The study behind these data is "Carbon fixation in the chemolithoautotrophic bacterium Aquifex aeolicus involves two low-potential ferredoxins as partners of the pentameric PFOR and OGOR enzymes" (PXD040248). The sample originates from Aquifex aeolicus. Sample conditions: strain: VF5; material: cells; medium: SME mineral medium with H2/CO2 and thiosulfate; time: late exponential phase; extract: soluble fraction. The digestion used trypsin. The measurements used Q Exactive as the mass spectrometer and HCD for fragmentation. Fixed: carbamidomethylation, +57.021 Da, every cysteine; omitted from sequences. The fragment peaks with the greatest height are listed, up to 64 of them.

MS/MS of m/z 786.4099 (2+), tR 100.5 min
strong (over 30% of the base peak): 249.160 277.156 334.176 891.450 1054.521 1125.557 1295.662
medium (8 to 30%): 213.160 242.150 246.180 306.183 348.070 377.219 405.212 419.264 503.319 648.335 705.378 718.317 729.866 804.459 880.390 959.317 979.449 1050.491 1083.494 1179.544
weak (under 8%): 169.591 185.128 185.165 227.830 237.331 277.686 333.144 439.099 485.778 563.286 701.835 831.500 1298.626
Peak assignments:
  185.128 int(IA)
  242.150 int(GIA)
  246.180 y2
  249.160 a2
  277.156 b2
  306.183 a3
  334.176 b3
  405.212 int(YGIA)
  503.319 y4
  563.286 y9(2+)
  648.335 y11(2+)
  705.378 y6
  729.866 y12(2+)
  891.450 y7
  1054.521 y8
  1125.557 y9
  1295.662 y11
Ranking:
1) IYGIAYWSDKEVK 99%
Mods: none | Chemical formula: C75H110N16O21 | Precursor mass error: +1.3 ppm | Matched intensity: 73% | Backbone bonds with an ion: 9 of 12 | Taxon: Aquifex aeolicus | Measured neutral mass: 1570.805 Da | Stretches of unproven order: S8-D9, K10-E11, V12-K13